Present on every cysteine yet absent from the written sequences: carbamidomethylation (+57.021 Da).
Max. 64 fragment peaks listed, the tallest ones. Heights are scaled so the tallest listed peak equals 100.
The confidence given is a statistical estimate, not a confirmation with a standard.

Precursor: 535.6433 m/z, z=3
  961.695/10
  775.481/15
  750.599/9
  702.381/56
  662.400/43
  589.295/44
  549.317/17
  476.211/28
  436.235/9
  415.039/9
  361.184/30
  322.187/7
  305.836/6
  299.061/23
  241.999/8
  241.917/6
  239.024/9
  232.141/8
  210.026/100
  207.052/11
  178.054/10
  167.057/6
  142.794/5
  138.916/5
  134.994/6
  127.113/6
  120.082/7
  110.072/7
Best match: AIHNILLQILDEGR, 0.99
PTMs: none
Molecular formula: C71H121N21O21
Calculated monoisotopic mass: 1603.9046 Da
Share of listed intensity explained: 53%
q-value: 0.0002
Taxon: Acanthamoeba castellanii
Observed mass: 1603.908 Da
Order not shown by the fragments: A1-H3, G13-R14
Peaks accounted for: {"H immonium": 110.072, "y2": 232.141, "b3": 322.187, "y3": 361.184, "b4": 436.235, "y4": 476.211, "b5": 549.317, "y5": 589.295, "b6": 662.400, "y6": 702.381, "b7": 775.481}

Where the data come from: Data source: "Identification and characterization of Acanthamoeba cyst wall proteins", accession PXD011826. The sample is from Acanthamoeba castellanii str. Neff. Recorded for this sample: strain: Neff; material: purified mature cyst walls. Enzyme: trypsin.